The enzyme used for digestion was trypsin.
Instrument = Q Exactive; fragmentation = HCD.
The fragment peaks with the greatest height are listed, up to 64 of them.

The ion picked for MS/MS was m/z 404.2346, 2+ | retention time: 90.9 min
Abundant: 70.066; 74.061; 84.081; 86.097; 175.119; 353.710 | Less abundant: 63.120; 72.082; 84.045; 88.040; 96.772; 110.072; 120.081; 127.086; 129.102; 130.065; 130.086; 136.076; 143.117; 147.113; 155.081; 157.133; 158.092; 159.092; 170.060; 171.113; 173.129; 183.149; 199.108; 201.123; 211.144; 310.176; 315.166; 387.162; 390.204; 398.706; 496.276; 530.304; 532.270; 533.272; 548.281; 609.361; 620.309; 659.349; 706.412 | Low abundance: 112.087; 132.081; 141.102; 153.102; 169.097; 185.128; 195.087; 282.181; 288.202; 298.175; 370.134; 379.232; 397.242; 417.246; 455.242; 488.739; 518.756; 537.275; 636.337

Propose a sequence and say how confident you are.
TPLSVYK [98%]

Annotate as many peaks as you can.
immonium P 70.066, immonium V 72.082, a1 74.061, immonium K-NH3 84.081, immonium L/I 86.097, y1-H2O 129.102, y1-NH3 130.086, immonium Y 136.076, y1 147.113, a2 171.113, internal LS-CO 173.129, internal PL-CO 183.149, b2 199.108, internal LS 201.123, internal PL 211.144, internal PLS 298.175, y2 310.176, y6++ 353.710, internal PLSV 397.242, y4 496.276, y5 609.361, y6 706.412